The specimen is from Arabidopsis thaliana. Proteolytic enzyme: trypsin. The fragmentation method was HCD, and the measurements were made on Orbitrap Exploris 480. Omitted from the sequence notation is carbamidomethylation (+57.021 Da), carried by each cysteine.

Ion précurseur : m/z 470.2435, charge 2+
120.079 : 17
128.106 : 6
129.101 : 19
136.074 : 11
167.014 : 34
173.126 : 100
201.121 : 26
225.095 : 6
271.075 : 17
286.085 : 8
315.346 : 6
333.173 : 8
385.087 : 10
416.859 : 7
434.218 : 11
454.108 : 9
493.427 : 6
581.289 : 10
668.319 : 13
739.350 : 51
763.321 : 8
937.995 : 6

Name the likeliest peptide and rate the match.
* TVASFTGEK (very strong, 99%)

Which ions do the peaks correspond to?
a2 173.126, y7 739.350, b2 201.121, y1-H2O 129.101, imm. F 120.079, y6 668.319, y4 434.218, y5 581.289, y3 333.173

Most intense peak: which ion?
The ion a2 accounts for m/z 173.126: the first 2 residues (TV), charge 1+, minus CO.